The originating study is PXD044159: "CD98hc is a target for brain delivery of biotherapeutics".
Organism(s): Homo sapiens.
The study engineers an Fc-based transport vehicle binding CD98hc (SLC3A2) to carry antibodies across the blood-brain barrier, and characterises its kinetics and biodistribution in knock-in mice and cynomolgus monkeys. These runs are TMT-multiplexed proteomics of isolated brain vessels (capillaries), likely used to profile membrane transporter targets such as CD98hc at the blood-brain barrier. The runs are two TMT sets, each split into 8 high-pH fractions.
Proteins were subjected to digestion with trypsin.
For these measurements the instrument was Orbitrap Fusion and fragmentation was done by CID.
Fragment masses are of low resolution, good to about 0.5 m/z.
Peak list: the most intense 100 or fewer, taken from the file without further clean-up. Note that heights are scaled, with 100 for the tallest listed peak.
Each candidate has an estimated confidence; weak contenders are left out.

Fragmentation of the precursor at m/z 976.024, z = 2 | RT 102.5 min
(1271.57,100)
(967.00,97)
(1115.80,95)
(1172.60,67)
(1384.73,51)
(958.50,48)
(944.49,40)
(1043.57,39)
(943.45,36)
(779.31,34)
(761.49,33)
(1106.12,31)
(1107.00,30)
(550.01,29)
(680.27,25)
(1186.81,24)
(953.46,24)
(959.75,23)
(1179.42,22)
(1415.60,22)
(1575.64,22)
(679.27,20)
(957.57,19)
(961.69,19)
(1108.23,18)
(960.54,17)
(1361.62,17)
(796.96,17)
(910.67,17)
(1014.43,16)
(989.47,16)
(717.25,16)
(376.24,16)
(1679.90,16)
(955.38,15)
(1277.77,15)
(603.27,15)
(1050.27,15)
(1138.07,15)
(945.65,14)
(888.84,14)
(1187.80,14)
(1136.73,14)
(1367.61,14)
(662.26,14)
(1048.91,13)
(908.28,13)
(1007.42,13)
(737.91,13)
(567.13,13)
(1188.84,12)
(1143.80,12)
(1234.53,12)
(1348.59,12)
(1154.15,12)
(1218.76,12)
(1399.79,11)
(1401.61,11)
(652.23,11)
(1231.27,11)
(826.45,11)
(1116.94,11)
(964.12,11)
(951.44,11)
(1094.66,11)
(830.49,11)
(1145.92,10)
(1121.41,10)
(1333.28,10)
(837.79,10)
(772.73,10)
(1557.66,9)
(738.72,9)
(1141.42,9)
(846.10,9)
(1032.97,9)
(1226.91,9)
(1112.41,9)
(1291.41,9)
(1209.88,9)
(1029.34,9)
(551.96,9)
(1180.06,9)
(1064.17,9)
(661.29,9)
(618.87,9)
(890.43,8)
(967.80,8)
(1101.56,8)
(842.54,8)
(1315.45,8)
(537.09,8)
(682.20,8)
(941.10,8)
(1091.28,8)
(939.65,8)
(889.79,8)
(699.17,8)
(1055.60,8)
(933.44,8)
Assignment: ENDAHLVEVNLNNIK[TMT6plex]
ID confidence: 99%
Modified residues: a TMT 6/10/11-plex tag on K15
Chemical formula: C81[13C]4H140N23[15N]O28
Monoisotopic mass: 1950.0373 Da
Cleavages seen: 11 of 14
Protein: Tropomodulin-3 (TMOD3, Q9NYL9)
Position in protein: 195-209
Organism: Homo sapiens
Assigned peaks:
376.24: y1
603.27: y3
717.25: y4
830.49: y5
944.49: y6
1043.57: y7
1172.60: y8
1271.57: y9
1384.73: y10
761.49: y11^2
796.96: y12^2
567.13: b5
680.27: b6
779.31: b7
908.28: b8
1007.42: b9
1121.41: b10
1234.53: b11
1348.59: b12
1575.64: b14
662.26: b6-H2O
890.43: b8-H2O
989.47: b9-H2O
1557.66: b14-H2O
652.23: a6
967.00: parent-H2O^2
945.65: y6 isotope